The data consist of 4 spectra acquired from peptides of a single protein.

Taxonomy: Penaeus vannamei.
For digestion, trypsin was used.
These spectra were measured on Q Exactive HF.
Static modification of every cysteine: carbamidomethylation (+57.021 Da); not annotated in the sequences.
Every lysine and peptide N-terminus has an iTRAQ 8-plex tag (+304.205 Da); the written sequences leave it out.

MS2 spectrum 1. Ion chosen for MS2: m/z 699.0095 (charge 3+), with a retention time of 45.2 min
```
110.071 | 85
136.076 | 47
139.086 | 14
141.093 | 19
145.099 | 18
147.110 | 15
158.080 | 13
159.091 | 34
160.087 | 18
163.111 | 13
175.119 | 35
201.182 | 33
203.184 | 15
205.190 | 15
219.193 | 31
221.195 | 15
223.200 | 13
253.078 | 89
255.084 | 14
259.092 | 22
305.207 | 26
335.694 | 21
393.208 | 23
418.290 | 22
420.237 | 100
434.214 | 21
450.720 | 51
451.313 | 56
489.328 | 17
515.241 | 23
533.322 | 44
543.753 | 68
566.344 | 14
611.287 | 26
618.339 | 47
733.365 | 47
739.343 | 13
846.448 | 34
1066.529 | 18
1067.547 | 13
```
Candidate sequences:
- DIHDDEGYLDALGMAR (confidence 0.99)
Annotated peaks: y1 = 175.12 | y4 = 434.21 | y6 = 618.34 | y7 = 733.37 | y8 = 846.45 | y10 = 1066.53 | b1 = 420.24 | b2 = 533.32 | b3^2 = 335.69 | b4^2 = 393.21 | b5^2 = 450.72 | b6^2 = 515.24 | b7^2 = 543.75 | b10^2 = 739.34 | imm(H) = 110.07 | imm(Y) = 136.08

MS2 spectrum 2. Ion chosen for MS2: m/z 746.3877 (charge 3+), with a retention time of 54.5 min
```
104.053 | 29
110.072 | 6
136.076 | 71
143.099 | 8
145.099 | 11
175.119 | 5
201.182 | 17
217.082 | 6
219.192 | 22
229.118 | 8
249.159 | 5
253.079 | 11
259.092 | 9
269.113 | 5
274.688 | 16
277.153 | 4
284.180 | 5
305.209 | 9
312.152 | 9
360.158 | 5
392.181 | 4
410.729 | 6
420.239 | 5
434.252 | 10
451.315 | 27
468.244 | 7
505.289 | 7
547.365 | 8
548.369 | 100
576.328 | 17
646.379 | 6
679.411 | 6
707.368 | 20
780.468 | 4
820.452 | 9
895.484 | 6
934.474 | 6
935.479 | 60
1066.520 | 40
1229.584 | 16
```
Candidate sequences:
- EAAMLDMYLDTMPK (confidence 0.99)
Annotated peaks: y1 = 451.32 | y2 = 548.37 | y2^2 = 274.69 | y3 = 679.41 | y5 = 895.48 | b1 = 434.25 | b2 = 505.29 | b3 = 576.33 | b4 = 707.37 | b5 = 820.45 | b6 = 935.48 | b7 = 1066.52 | b8 = 1229.58 | int. DT = 217.08 | int. LD = 229.12 | int. YL-CO = 249.16 | int. YL = 277.15 | int. MLD = 360.16 | int. YLD = 392.18 | imm(M) = 104.05 | imm(Y) = 136.08

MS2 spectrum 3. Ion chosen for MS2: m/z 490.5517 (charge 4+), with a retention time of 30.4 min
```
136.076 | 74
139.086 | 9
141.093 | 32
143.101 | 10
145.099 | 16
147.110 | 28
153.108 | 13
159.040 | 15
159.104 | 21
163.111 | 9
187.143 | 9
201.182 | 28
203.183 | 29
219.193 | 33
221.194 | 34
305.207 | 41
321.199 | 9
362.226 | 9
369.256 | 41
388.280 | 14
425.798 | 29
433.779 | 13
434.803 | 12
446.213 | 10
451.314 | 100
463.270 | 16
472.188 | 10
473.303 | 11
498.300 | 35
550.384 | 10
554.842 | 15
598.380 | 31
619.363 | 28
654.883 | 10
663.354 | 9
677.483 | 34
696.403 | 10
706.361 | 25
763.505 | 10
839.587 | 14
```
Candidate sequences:
- EKELEATVK (confidence 0.99)
Annotated peaks: y1 = 451.31 | y2 = 550.38 | b2^2 = 433.78 | b3^2 = 498.30 | b4^2 = 554.84 | b5^2 = 619.36 | b6^2 = 654.88 | b7-H2O^2 = 696.40

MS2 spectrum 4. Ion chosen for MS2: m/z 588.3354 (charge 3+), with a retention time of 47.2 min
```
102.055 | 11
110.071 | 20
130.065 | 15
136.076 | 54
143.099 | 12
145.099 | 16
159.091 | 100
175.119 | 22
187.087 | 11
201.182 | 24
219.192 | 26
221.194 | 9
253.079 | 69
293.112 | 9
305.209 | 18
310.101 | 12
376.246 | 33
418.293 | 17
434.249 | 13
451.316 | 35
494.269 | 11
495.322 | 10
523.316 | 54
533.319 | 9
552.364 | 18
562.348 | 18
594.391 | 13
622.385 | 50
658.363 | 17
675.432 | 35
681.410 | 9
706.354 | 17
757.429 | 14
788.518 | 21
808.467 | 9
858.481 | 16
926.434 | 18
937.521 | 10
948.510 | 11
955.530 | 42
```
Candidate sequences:
- AFVWPTVQQVQR (confidence 0.99)
Annotated peaks: y1 = 175.12 | y5 = 658.36 | y6 = 757.43 | y7 = 858.48 | y8 = 955.53 | b1 = 376.25 | b2 = 523.32 | b3 = 622.39 | b4 = 808.47 | y8-H2O = 937.52 | a2 = 495.32 | a3 = 594.39 | imm(W) = 159.09

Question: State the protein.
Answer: Flotillin-1 (C7M84_011035, A0A3R7PLU5).

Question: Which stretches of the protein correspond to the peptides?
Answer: AFVWPTVQQVQR (55-66), DIHDDEGYLDALGMAR (179-194), EKELEATVK (302-310), EAAMLDMYLDTMPK (376-389).

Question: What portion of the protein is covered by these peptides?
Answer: 51 of 449 residues; coverage 11%.